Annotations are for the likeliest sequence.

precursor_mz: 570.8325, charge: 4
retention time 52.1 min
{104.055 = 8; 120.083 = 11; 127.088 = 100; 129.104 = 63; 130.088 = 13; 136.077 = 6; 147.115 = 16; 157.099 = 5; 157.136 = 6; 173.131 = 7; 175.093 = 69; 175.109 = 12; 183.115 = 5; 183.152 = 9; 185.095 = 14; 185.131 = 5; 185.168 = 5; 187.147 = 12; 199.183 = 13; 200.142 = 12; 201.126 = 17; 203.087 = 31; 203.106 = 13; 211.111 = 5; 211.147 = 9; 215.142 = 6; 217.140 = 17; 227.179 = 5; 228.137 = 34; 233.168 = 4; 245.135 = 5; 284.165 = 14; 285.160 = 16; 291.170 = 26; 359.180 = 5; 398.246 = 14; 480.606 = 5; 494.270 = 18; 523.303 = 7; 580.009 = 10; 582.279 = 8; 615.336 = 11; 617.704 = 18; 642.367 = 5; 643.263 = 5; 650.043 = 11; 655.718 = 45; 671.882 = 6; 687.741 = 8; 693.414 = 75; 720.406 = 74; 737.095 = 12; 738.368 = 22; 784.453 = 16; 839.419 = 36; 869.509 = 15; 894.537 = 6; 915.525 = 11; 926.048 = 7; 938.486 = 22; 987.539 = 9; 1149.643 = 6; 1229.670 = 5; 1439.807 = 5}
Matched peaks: y20+++ at 693.41, y14++ at 720.41, a2+ at 175.09, y1-H2O+ at 129.10, y19+++ at 655.72, IN internal at 228.14, b2+ at 203.09, y3+ at 291.17, y18+++ at 617.70, y10++ at 494.27, MI-CO internal at 217.14, y1+ at 147.12, y15++ at 784.45, NLG internal at 285.16, y17++ at 869.51, INLG internal at 398.25, y1-NH3+ at 130.09, II-CO internal at 199.18, y21+++ at 737.10, IN-CO internal at 200.14, y12++ at 615.34, y17+++ at 580.01, PI internal at 211.15, y10+ at 987.54, PI-CO internal at 183.15, imm(M) at 104.06, y18++ at 926.05, y15+++ at 523.30, y13++ at 671.88, y14+++ at 480.61, y14+ at 1439.81, II internal at 227.18, y12+ at 1229.67, MI internal at 245.14, MIN internal at 359.18
Call: AMINLGIKPIIEPIRGGTDGSK
Probability correct: 99%
Other candidates: n/a
Chemical formula: C100H174N28O30S; Error: +14.8 ppm; Matched intensity: 65%; Backbone bonds with an ion: 12 of 21; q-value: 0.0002; Source protein: Peptidase T (pepT, A0AAW9K0S3); Taxon: Carnobacterium maltaromaticum; Observed mass: 2279.301 Da; Stretches of unproven order: G6-I7, I11-E12, P13-D19, G20-S21

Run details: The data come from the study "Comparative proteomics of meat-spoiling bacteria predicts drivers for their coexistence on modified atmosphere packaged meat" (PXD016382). The sample: material: bacterial cells; medium: meat simulation medium; time: exponential growth phase. Digest: trypsin. The spectra come from Q Exactive HF-X, and fragmentation was by HCD.